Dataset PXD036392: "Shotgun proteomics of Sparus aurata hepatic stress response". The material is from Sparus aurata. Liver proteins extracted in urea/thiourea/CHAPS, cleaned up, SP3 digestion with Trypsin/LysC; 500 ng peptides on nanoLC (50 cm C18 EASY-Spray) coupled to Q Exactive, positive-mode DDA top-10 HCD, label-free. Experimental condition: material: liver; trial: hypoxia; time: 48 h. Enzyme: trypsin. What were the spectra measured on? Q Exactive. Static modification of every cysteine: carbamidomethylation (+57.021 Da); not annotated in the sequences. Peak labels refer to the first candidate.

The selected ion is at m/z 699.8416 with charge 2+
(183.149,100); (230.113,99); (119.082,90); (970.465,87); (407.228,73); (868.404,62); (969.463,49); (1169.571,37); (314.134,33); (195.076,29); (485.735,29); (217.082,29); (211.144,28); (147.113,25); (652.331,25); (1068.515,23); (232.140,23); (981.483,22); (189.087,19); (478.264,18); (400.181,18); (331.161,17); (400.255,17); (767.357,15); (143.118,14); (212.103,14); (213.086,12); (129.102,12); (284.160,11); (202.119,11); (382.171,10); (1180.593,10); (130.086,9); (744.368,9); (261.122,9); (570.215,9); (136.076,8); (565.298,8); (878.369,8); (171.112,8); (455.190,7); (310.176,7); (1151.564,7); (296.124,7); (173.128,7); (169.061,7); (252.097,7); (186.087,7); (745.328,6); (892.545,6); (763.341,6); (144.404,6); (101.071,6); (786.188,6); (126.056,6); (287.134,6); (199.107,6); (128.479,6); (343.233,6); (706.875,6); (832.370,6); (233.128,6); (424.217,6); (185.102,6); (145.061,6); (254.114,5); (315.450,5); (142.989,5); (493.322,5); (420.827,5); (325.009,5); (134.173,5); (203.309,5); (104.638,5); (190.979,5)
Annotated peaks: 147.113 y1 +K; 310.176 y2 +Y; 407.228 y3 +P; 478.264 y4 +A; 565.298 y5 +S; 652.331 y6 +S; 767.357 y7 +D; 868.404 y8 +T; 981.483 y9 +I; 1068.515 y10 +S; 1169.571 y11 +T; 230.113 b2 +TQ; 331.161 b3 +T; 129.102 y1-H2O; 130.086 y1-NH3; 1151.564 y11-H2O; 212.103 b2-H2O; 213.086 b2-NH3; 314.134 b3-NH3; 400.181 b4-H2O; 202.119 a2; 189.087 int. TS; 217.082 int. TD; 233.128 int. PY-CO; 261.122 int. PY; 101.071 imm(Q); 136.076 imm(Y)
Top candidate: TQTSITDSSAPYK (confidence 99%)
PTMs: none; Elemental formula: C59H95N15O24; Theoretical neutral mass: 1397.6674 Da; Bonds covered: 11 of 12; Protein match: Signal recognition particle receptor subunit beta (srprb, A0A671VLV8); Location: 201-213; Measured neutral mass: 1397.669 Da; Order not fixed by the main ion series: T1-Q2